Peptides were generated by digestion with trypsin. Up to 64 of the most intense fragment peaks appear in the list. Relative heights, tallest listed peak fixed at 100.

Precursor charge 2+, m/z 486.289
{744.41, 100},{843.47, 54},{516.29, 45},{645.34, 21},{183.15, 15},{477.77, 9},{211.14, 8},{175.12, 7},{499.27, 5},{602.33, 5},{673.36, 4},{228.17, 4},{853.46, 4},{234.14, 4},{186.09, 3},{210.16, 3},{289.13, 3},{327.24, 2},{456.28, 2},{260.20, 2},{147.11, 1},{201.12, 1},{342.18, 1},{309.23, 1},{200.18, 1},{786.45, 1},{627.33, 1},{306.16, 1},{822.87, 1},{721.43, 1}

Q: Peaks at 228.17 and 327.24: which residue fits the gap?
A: Subtraction gives 99.07, which matches the residue mass of valine (V) (99.07).

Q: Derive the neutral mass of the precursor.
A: The calculation (m/z − 1.00728) × 2 returns 970.563 Da.

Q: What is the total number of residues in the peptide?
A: 8 amino acid residues.

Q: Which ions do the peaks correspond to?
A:
175.12	y1
200.18	a2
210.16	b2-H2O
211.14	b2-NH3
228.17	b2
289.13	y2-NH3
306.16	y2
309.23	b3-H2O
327.24	b3
342.18	int. PIM
477.77	precursor-NH3 2+
499.27	y4-NH3
516.29	y4
627.33	y5-H2O
645.34	y5
744.41	y6
843.47	y7

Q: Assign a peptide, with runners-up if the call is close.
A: KVVEPIMR [almost certain]

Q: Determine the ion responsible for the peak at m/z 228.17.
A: Peak at m/z 228.17, assigned b2: the first 2 residues (KV), charge 1+.